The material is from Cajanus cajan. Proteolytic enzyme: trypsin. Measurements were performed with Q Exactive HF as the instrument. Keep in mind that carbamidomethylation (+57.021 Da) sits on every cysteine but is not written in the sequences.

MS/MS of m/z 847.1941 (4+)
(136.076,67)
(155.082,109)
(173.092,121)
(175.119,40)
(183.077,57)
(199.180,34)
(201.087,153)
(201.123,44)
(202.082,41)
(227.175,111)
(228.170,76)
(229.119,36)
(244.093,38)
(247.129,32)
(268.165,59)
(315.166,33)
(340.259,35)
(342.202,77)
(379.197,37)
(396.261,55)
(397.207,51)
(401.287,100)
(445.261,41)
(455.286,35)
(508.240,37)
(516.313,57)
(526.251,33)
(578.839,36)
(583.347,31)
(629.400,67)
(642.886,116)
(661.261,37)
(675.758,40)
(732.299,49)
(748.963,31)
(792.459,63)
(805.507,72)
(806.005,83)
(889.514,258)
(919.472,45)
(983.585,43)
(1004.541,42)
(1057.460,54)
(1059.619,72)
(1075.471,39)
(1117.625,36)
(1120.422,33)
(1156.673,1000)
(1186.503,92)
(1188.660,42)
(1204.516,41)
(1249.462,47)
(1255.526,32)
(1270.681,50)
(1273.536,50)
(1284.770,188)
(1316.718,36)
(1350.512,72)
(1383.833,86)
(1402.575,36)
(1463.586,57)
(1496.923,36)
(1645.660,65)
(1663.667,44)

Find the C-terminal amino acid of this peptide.
It is arginine (R).

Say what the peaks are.
  175.12 y1
  401.29 y3
  516.31 y4
  629.40 y5
  792.46 y6
  889.51 y7
  445.26 y7++
  1059.62 y9
  1156.67 y10
  578.84 y10++
  1284.77 y11
  642.89 y11++
  1383.83 y12
  1496.92 y13
  748.96 y13++
  805.51 y14++
  983.59 y18++
  201.09 b2
  1075.47 b9
  1204.52 b10
  1663.67 b15
  183.08 b2-H2O
  397.21 b4-H2O
  526.25 b5-H2O
  1057.46 b9-H2O
  1186.50 b10-H2O
  1273.54 b11-H2O
  1402.58 b12-H2O
  1645.66 b15-H2O
  173.09 a2
  155.08 internal-PG
  199.18 internal-IL-CO
  201.12 internal-DI-CO
  227.18 internal-IL
  228.17 internal-VK
  229.12 internal-DI
  244.09 internal-GAD
  268.17 internal-PGL
  340.26 internal-ILL
  342.20 internal-DIL
  396.26 internal-KPGL
  455.29 internal-DILL
  136.08 Imm-Y
  806.01 y14++ iso1

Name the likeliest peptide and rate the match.
EALTEMREDESEGADILLVKPGLPYLDIIR
Reliability: firm
Next best: n/a

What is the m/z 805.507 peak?
The peak at m/z 805.507 belongs to y14++, i.e. the last 14 residues (LLVKPGLPYLDIIR), charge 2+.

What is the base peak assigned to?
The peak at m/z 1156.673 belongs to y10, i.e. the last 10 residues (PGLPYLDIIR), charge 1+.

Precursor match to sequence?
With a calculated m/z of 847.1944, the error comes to -0.4 ppm.